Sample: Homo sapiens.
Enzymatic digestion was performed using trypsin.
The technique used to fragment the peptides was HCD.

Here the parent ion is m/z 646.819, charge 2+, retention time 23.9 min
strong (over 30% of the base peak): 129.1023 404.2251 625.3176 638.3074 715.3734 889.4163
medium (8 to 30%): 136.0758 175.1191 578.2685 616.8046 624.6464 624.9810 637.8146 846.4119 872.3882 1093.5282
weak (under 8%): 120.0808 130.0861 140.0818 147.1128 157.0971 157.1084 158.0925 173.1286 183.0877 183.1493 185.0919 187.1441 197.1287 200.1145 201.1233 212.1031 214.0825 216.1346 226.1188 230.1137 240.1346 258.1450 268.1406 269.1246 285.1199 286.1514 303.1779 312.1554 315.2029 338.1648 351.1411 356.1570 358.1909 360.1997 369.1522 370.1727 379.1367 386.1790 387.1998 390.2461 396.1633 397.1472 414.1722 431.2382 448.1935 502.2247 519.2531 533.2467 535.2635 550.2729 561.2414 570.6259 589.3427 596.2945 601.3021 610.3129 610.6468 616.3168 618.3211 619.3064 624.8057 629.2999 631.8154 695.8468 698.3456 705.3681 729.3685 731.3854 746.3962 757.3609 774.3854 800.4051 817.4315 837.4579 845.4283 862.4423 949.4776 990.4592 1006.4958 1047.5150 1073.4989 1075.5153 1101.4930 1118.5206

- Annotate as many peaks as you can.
  638.3074	precursor-NH3^2
404.2251	y3
889.4163	b8
715.3734	y6
175.1191	y1
872.3882	b8-NH3
1093.5282	y10
578.2685	b5
637.8146	precursor-H2O^2
312.1554	internal PVD
1006.4958	y9
200.1145	b1
774.3854	b7
862.4423	y7
746.3962	a7
158.0925	y1-NH3
230.1137	internal TQ
286.1514	y2-NH3
519.2531	y4
358.1909	y6^2
698.3456	y6-NH3
550.2729	a5
618.3211	y5
120.0808	Imm-F
387.1998	y3-NH3
990.4592	b9
1118.5206	b10
949.4776	y8
561.2414	b5-NH3
757.3609	b7-NH3
502.2247	y4-NH3
338.1648	b6^2
414.1722	b4-NH3
1075.5153	y10-H2O
1101.4930	b10-NH3
303.1779	y2
157.1084	y1-H2O
197.1287	internal PV
212.1031	internal TQ-H2O

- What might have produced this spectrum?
  [Carbamyl]-RSGSFPVDTQR (99%)